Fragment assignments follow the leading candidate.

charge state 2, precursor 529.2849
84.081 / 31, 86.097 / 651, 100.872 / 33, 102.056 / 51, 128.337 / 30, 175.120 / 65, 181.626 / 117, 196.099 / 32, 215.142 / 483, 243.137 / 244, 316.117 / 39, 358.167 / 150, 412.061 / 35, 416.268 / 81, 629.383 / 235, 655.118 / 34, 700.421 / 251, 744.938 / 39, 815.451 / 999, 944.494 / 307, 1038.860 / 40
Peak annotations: 175.120 -> y1, 416.268 -> y4, 629.383 -> y6, 700.421 -> y7, 815.451 -> y8, 944.494 -> y9, 243.137 -> b2, 358.167 -> b3, 215.142 -> a2, 316.117 -> internal EDA, 86.097 -> imm(L/I), 102.056 -> imm(E)
Matches: {"IEDAVNAAVR": "very strong, 99%"}
Mods: none | Intensity explained: 90% | Bonds covered: 6 of 9 | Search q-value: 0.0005 | Residues whose order the peaks leave open: V5-N6, A7-V9

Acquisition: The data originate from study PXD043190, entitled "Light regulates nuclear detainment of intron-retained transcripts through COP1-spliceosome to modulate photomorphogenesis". Taxon: Arabidopsis thaliana. Sample details: genotype: DCS3 overexpression (HA tag); treatment: immunoprecipitation bait DCS3 (HA tag). The proteins underwent trypsin digestion. The spectra come from Orbitrap Fusion, and fragmentation was by HCD.